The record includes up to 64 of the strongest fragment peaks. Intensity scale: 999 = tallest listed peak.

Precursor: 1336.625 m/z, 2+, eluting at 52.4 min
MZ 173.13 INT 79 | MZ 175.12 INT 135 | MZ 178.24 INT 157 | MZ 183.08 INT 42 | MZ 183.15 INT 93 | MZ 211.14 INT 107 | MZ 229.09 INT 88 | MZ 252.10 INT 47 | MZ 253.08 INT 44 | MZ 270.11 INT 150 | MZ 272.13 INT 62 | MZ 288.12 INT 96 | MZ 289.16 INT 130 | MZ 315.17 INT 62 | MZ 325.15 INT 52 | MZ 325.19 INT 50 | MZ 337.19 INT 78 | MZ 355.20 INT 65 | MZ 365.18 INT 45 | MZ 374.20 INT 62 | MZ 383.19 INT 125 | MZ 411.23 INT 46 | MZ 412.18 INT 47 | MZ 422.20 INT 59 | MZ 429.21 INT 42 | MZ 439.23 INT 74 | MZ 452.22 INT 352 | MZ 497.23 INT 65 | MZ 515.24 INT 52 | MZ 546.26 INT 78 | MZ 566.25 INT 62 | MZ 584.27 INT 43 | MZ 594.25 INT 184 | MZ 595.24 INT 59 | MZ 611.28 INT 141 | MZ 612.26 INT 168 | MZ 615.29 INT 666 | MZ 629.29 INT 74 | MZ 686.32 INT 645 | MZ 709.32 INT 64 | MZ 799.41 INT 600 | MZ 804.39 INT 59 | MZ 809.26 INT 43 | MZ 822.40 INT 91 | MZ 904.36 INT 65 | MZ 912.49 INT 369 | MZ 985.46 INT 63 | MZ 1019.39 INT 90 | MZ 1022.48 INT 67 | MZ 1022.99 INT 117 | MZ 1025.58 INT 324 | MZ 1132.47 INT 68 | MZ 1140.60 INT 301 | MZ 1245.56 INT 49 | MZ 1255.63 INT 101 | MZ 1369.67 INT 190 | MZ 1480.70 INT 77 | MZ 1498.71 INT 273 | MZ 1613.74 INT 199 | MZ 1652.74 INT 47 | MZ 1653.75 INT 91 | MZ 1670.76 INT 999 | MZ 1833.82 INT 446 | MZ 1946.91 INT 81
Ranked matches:
1) EASINNPLYGDENDDIILAYYNR (near certain, 99%)
Modifications: none; Formula: C117H174N30O42; Calculated mass: 2671.2402 Da; Explained intensity: 85%; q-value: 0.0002
Assignments:
MZ 173.13 INT 79 n/a | MZ 175.12 INT 135 y1+ | MZ 178.24 INT 157 n/a | MZ 183.08 INT 42 b2-H2O+ | MZ 183.15 INT 93 internal PL-CO | MZ 211.14 INT 107 internal PL | MZ 229.09 INT 88 internal NN | MZ 252.10 INT 47 n/a | MZ 253.08 INT 44 n/a | MZ 270.11 INT 150 b3-H2O+ | MZ 272.13 INT 62 y2-NH3+ | MZ 288.12 INT 96 b3+ | MZ 289.16 INT 130 y2+ | MZ 315.17 INT 62 internal SIN | MZ 325.15 INT 52 n/a | MZ 325.19 INT 50 internal NPL | MZ 337.19 INT 78 n/a | MZ 355.20 INT 65 n/a | MZ 365.18 INT 45 n/a | MZ 374.20 INT 62 internal PLY | MZ 383.19 INT 125 b4-H2O+ | MZ 411.23 INT 46 n/a | MZ 412.18 INT 47 n/a | MZ 422.20 INT 59 n/a | MZ 429.21 INT 42 internal SINN | MZ 439.23 INT 74 internal INNP | MZ 452.22 INT 352 y3+ | MZ 497.23 INT 65 b5-H2O+ | MZ 515.24 INT 52 b5+ | MZ 546.26 INT 78 internal PLYGD | MZ 566.25 INT 62 n/a | MZ 584.27 INT 43 n/a | MZ 594.25 INT 184 n/a | MZ 595.24 INT 59 n/a | MZ 611.28 INT 141 b6-H2O+ | MZ 612.26 INT 168 b6-NH3+ | MZ 615.29 INT 666 y4+ | MZ 629.29 INT 74 b6+ | MZ 686.32 INT 645 y5+ | MZ 709.32 INT 64 b7-NH3+ | MZ 799.41 INT 600 y6+ | MZ 804.39 INT 59 n/a | MZ 809.26 INT 43 n/a | MZ 822.40 INT 91 b8-NH3+ | MZ 904.36 INT 65 n/a | MZ 912.49 INT 369 y7+ | MZ 985.46 INT 63 b9-NH3+ | MZ 1019.39 INT 90 n/a | MZ 1022.48 INT 67 y17++ | MZ 1022.99 INT 117 y17++ M+1 | MZ 1025.58 INT 324 y8+ | MZ 1132.47 INT 68 n/a | MZ 1140.60 INT 301 y9+ | MZ 1245.56 INT 49 n/a | MZ 1255.63 INT 101 y10+ | MZ 1369.67 INT 190 y11+ | MZ 1480.70 INT 77 y12-H2O+ | MZ 1498.71 INT 273 y12+ | MZ 1613.74 INT 199 y13+ | MZ 1652.74 INT 47 y14-H2O+ | MZ 1653.75 INT 91 y14-NH3+ | MZ 1670.76 INT 999 y14+ | MZ 1833.82 INT 446 y15+ | MZ 1946.91 INT 81 y16+

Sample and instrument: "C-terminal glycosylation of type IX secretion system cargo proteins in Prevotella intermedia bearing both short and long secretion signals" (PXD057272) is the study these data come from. The material is from Prevotella intermedia ATCC 25611 = DSM 20706. Sample details: strain: ATCC 25611; medium: brain-heart infusion and tryptic soy broth with hemin, vitamin K and cysteine; time: 24 h growth. Enzyme used for proteolysis: trypsin. Acquisition details: instrument Orbitrap Fusion Lumos, fragmentation HCD.